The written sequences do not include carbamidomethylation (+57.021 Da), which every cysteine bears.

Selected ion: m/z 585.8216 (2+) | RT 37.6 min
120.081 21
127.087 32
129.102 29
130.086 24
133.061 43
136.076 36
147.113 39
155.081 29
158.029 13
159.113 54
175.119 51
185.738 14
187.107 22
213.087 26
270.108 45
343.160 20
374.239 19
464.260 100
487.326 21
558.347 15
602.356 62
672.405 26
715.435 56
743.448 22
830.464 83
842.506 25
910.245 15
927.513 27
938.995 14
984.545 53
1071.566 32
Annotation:
mz,ion
147.113,y1 +K
374.239,y3 +NL
487.326,y4 +L
602.356,y5 +D
715.435,y6 +L
830.464,y7 +D
927.513,y8 +P
464.260,y8^2
984.545,y9 +G
1071.566,y10 +S
187.107,b2 +VS
129.102,y1-H2O
130.086,y1-NH3
159.113,a2
127.087,int. GP-CO
155.081,int. GP
213.087,int. PD
270.108,int. GPD
343.160,int. DLN
Ranked matches:
* VSGPDLDLNLK (confidence 99%)
Elemental formula: C51H87N13O18
Calculated mass: 1169.6292 Da
Backbone bonds with an ion: 9 of 10
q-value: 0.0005
Protein: Neuroblast differentiation-associated protein AHNAK (AHNAK, Q09666)
Residues: 5297-5307
Taxon: Homo sapiens
Stretches of unproven order: N9-L10

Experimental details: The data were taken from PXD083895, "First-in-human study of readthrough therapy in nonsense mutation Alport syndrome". The biological source of the sample is Homo sapiens. Digestion protease: trypsin. Instrument = Orbitrap Fusion Lumos; fragmentation = HCD.